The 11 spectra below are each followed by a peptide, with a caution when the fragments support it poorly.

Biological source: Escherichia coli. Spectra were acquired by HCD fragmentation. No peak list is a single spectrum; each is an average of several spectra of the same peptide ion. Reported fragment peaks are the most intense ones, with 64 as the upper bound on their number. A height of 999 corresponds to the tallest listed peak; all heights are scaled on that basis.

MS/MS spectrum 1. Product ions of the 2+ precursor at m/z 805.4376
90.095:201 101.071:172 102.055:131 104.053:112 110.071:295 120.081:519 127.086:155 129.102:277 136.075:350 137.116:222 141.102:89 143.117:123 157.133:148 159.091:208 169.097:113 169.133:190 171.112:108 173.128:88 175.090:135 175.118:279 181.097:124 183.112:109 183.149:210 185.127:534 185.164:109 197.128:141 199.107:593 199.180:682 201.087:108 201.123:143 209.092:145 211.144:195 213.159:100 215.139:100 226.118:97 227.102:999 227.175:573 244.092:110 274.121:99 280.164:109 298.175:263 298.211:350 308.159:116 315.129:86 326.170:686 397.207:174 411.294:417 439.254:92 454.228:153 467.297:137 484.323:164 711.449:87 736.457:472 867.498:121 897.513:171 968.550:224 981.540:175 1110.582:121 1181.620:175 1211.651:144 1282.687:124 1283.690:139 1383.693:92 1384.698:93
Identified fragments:
* 185.13 = y1 +R(+10)
* 411.29 = y3 +IL
* 736.46 = y6 +PID
* 867.50 = y7 +M
* 981.54 = y8 +N
* 1110.58 = y9 +E
* 1181.62 = y10 +A
* 1383.69 = y12 +AM
* 227.18 = b2 +LI
* 298.21 = b3 +A
* 199.18 = a2
* 274.12 = int(AMA)
* 315.13 = int(AEN)
* 326.17 = int(PID)
* 439.25 = int(PIDI)
* 102.06 = imm(E)
* 104.05 = imm(M)
* 1384.70 = y12 13C
Candidate peptides:
* LIAMAENMPIDILR(+10), near certain, 99%
Calculated mass: 1608.8607 Da | Protein match: ATP phosphoribosyltransferase (hisG, P60757) | Protein's organism: Escherichia coli

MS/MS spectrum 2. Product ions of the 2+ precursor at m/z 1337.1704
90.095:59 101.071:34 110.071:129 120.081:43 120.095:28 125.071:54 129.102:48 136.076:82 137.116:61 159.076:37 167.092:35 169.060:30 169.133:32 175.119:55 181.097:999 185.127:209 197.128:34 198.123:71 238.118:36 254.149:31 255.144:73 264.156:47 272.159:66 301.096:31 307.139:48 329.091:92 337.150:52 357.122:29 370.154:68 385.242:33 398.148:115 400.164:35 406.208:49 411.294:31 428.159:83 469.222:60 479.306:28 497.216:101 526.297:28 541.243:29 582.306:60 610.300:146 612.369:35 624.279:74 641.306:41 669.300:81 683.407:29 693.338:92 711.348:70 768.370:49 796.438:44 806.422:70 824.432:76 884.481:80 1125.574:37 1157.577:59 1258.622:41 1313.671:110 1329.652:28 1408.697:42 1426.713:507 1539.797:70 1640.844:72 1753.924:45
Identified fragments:
* 159.08 = b2 +SA
* 272.16 = b3 +I
* 254.15 = b3-H2O
* 1125.57 = b11-H2O
Candidate peptides:
* SAIPMGC(cam)VLTLPATGSE(cam)SNAGAVISR(cam), long shot, 30%
* SAIPM(cam)GC(cam)VLTLPATGSESNAGAVISR(cam), long shot, 30%
* another sequence or form, toss-up, 40%
These differ only in where the modification sits.

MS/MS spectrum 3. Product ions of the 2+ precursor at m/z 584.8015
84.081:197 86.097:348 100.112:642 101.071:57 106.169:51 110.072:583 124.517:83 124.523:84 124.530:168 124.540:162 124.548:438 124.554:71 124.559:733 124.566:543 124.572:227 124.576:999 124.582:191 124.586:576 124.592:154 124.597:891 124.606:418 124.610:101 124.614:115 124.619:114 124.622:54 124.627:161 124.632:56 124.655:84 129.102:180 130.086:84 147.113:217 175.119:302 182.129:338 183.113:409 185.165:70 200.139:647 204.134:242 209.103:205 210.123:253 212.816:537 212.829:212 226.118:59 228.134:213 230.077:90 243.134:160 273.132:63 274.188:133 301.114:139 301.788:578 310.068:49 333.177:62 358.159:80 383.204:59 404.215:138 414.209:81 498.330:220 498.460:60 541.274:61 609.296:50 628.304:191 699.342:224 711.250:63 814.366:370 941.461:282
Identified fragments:
* 147.11 = y1 +K
* 204.13 = y2 +G
* 333.18 = y3 +E
* 404.22 = y4 +A
* 541.27 = y5 +H
* 628.30 = y6 +S
* 699.34 = y7 +A
* 814.37 = y8 +D
* 941.46 = y9 +I(me)
* 228.13 = b2 +QV
* 129.10 = y1-H2O
* 130.09 = y1-NH3
* 210.12 = b2-H2O
* 101.07 = a1
* 200.14 = a2
* 84.08 = imm(K-NH3)
* 86.10 = imm(L/I)
* 110.07 = imm(H)
Candidate peptides:
* QVI(me)DASHAEGK, near certain, 99%
Calculated mass: 1167.5884 Da | Protein match: Phosphoenolpyruvate-protein phosphotransferase (ptsI, P08839) | Protein's organism: Escherichia coli

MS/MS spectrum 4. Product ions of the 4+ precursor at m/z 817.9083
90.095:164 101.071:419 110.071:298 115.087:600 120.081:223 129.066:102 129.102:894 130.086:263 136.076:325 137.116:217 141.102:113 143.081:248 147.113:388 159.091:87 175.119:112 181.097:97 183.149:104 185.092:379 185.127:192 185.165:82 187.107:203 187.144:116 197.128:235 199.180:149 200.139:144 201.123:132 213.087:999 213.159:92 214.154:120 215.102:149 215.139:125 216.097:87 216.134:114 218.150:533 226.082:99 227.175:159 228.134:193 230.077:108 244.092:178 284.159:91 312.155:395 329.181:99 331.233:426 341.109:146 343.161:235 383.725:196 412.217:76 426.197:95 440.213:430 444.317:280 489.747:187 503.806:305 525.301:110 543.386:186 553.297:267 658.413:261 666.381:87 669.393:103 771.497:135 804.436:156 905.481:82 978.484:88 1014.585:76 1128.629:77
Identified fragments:
* 147.11 = y1 +K
* 218.15 = y2 +A
* 331.23 = y3 +L
* 444.32 = y4 +L
* 543.39 = y5 +V
* 658.41 = y6 +D
* 771.50 = y7 +I
* 1014.59 = y9 +DQ
* 1128.63 = y10 +N
* 143.08 = b2 +AA
* 129.10 = y1-H2O
* 130.09 = y1-NH3
* 200.14 = y2-H2O
* 201.12 = y2-NH3
* 115.09 = a2
* 312.16 = int(PDV)
* 343.16 = int(DVQ)
* 440.21 = int(PDVQ)
* 553.30 = int(PDVQL)
* 666.38 = int(PDVQLL)
* 101.07 = imm(Q)
Candidate peptides:
* AAPDVQLLMNDSQNDQS(cam)KQNDQIDVLLAK, very likely, 90%
Calculated mass: 3267.6041 Da | Protein match: D-galactose/methyl-galactoside binding periplasmic protein MglB (mglB, P0AEE5) | Protein's organism: Escherichia coli

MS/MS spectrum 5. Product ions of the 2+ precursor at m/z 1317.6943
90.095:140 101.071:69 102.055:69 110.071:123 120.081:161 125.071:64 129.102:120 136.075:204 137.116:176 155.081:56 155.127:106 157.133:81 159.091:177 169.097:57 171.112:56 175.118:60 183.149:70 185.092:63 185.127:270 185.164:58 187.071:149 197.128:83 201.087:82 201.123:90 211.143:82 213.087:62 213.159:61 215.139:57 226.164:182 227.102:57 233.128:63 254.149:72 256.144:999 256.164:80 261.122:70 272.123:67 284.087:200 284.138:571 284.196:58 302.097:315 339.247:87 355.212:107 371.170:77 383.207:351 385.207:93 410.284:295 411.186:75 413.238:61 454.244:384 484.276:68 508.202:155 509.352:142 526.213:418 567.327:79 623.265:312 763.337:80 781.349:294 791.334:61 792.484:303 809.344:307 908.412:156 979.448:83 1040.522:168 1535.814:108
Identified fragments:
* 413.24 = y3 +LDR(+10)
* 1040.52 = y10
* 1535.81 = y14
* 185.13 = b2 +LA
* 256.16 = b3 +A
* 385.21 = b4 +E
* 484.28 = b5 +V
* 157.13 = a2
* 102.06 = imm(E)
* 136.08 = imm(Y)
Candidate peptides:
* LAAEVLEMIEPYVK(+8)PGVSTGELDR(+10), very likely, 90%
Calculated mass: 2633.3741 Da | Protein match: Methionine aminopeptidase (map, P0AE18) | Protein's organism: Escherichia coli

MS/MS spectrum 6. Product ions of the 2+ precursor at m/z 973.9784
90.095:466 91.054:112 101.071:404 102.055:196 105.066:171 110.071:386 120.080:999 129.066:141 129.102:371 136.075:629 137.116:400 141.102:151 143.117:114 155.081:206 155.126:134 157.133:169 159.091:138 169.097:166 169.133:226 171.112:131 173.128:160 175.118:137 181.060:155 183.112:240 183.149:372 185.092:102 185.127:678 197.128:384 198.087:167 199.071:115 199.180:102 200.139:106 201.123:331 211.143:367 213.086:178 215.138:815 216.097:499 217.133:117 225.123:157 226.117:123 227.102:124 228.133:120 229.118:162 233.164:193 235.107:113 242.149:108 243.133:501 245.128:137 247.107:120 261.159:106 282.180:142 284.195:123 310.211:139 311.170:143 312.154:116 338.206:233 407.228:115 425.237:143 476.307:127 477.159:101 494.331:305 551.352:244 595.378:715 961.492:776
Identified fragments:
* 243.13 = b2 +EL
* 225.12 = b2-H2O
* 338.21 = b3-H2O
* 425.24 = b4-H2O
* 102.06 = a1
* 215.14 = a2
* 310.21 = int(PIV)
* 101.07 = imm(Q)
* 120.08 = imm(F)
* 136.08 = imm(Y)
Candidate peptides:
* ELLSQYDFPGDDTPIVR(-h2o), toss-up, 60%
* another sequence or form, toss-up, 40%

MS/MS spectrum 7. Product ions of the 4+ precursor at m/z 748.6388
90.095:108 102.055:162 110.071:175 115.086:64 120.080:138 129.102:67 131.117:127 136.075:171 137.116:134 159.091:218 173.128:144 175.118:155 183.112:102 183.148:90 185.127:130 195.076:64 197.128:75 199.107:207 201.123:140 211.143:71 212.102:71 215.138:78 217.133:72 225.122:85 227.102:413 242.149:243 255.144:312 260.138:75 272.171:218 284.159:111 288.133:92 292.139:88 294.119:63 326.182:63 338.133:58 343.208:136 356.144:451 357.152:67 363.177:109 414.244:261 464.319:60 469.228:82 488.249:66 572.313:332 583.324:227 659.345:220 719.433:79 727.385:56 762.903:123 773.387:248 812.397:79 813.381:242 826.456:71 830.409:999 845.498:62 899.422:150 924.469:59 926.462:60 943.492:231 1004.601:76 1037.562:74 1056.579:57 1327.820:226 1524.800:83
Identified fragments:
* 175.12 = y1 +R
* 272.17 = y2 +P
* 343.21 = y3 +A
* 414.24 = y4 +A
* 572.31 = y6 +SA
* 659.35 = y7 +S
* 773.39 = y8 +N
* 830.41 = y9 +G
* 943.49 = y10 +L
* 1056.58 = y11 +L
* 201.12 = b2 +IS
* 488.25 = b4 +TW
* 255.14 = y2-NH3
* 326.18 = y3-NH3
* 812.40 = y9-H2O
* 813.38 = y9-NH3
* 926.46 = y10-NH3
* 183.11 = b2-H2O
* 284.16 = b3-H2O
* 583.32 = b5-H2O
* 173.13 = a2
* 199.11 = int(PE-CO)
* 212.10 = int(NP)
* 227.10 = int(PE)
* 260.14 = int(TW-CO)
* 288.13 = int(TW)
* 338.13 = int(PEE-H2O)
* 356.14 = int(PEE)
* 469.23 = int(PEEL)
* 102.06 = imm(E)
* 159.09 = imm(W)
* 357.15 = int(PEE) 13C
Candidate peptides:
* ISTWLELMK(+8)ADGINPEELLGNSSAAAPR, very likely, 90%
Calculated mass: 2990.5263 Da | Protein match: DNA-binding protein StpA (stpA, P0ACG1) | Protein's organism: Escherichia coli

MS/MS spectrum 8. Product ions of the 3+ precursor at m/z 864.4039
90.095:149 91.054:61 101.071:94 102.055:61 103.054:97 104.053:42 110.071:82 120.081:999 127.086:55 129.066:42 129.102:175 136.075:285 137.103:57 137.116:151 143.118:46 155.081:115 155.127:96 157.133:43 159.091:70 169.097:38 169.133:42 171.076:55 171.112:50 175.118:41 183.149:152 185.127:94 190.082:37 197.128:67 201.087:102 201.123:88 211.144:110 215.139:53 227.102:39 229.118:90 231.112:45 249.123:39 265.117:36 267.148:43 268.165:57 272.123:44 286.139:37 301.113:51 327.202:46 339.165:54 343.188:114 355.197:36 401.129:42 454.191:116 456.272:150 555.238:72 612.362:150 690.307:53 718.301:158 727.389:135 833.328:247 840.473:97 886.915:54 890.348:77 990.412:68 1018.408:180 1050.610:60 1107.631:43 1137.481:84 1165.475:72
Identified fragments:
* 690.31 = b6-H2O
* 268.17 = int(GPL)
* 272.12 = int(DGV)
* 286.14 = int(IDG)
* 327.20 = int(GVLG)
* 355.20 = int(SGPL)
* 104.05 = imm(M)
* 120.08 = imm(F)
* 136.08 = imm(Y)
Candidate peptides:
* DRGDTYN(deam)GQ(deam)FFTSGPLIDGVLGMK(deam), toss-up, 40%
* DR(cit)GDTYN(deam)GQFFTSGPLIDGVLGMK(deam), long shot, 15%
* another sequence or form, toss-up, 45%
These differ only in where the modification sits.

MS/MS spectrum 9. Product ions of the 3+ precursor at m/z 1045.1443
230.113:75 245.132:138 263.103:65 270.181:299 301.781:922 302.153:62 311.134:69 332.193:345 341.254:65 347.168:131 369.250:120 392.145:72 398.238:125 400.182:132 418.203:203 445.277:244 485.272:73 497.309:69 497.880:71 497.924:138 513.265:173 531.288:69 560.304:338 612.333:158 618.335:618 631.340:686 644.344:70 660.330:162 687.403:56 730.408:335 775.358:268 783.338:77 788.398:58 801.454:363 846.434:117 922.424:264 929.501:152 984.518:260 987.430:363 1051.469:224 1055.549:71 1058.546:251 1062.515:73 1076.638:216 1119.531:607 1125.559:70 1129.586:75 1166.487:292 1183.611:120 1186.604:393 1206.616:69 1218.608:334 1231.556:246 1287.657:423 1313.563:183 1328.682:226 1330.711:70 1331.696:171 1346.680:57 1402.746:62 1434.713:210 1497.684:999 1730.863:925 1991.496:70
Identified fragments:
* 332.19 = y3 +NAK
* 445.28 = y4 +I
* 560.30 = y5 +D
* 631.34 = y6 +A
* 730.41 = y7 +V
* 801.45 = y8 +A
* 929.50 = y9 +Q
* 1058.55 = y10 +E
* 1129.59 = y11 +A
* 1186.60 = y12 +G
* 1287.66 = y13 +T
* 1434.71 = y14 +F
* 230.11 = int(TGA)
* 400.18 = int(AEQA)
Candidate peptides:
* VVGAM(ox)TGPVAQY(ph)GDQEFTGAEQAVADINAK, toss-up, 45%
* VVGAM(ox)T(ph)GPVAQYGDQEFTGAEQAVADINAK, toss-up, 45%
These differ only in where the modification sits.

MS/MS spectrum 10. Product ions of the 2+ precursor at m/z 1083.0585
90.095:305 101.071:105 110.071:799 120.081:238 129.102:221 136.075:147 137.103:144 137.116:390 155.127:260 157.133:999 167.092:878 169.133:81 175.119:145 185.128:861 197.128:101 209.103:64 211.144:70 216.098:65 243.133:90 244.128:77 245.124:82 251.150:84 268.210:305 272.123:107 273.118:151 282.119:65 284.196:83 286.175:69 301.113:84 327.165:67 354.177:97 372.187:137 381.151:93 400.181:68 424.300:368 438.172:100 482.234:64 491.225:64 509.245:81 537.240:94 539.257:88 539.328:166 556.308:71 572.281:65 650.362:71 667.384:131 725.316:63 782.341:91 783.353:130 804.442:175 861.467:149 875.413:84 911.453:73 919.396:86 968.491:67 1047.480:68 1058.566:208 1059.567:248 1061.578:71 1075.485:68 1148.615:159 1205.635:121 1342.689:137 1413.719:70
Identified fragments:
* 185.13 = b2 +AI
* 284.20 = b3 +V
* 556.31 = b7
* 968.49 = b10 +FAH(cam)
* 875.41 = b17^2
* 129.10 = y1-H2O
* 157.13 = a2
* 216.10 = int(SGA)
* 244.13 = int(VGS)
* 272.12 = int(DGV)
* 273.12 = int(GSGA)
* 301.11 = int(QDG)
* 400.18 = int(QDGV)
* 438.17 = int(H(cam)QD)
* 101.07 = imm(Q)
* 110.07 = imm(H)
* 120.08 = imm(F)
Candidate peptides:
* AIVGSGAFAH(cam)SSGIH(cam)QDGVLK, likely, 75%
* AIVGSGAFAH(cam)SSGIHQD(cam)GVLK, long shot, 10%
* AIVGSGAFAHSSGIH(cam)QD(cam)GVLK, long shot, 5%
These differ only in where the modification sits.
Protein match: 2-isopropylmalate synthase (leuA, P09151) | Protein's organism: Escherichia coli

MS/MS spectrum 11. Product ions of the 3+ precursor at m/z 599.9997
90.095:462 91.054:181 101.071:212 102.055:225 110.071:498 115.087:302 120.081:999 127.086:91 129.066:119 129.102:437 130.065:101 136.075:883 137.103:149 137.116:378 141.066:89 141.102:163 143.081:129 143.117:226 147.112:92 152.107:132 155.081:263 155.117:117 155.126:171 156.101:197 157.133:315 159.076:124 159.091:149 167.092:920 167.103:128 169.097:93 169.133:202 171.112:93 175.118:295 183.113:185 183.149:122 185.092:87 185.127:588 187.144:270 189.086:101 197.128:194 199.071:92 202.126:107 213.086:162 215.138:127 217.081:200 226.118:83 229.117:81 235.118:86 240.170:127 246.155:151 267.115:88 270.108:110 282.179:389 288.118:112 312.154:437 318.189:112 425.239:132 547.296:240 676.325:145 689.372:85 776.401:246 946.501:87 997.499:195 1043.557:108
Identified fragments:
* 547.30 = y4
* 689.37 = y6 +AA
* 776.40 = y7 +S
* 946.50 = y9 +GL
* 1043.56 = y10 +P
* 185.13 = b2 +AL
* 157.13 = a2
* 101.07 = imm(Q)
* 102.06 = imm(E)
* 110.07 = imm(H)
Candidate peptides:
* ALLQISEPGLSAAPHQR(+10), very likely, 90%
Calculated mass: 1796.9773 Da | Protein match: Chaperone protein HscA (hscA, P0A6Z1) | Protein's organism: Escherichia coli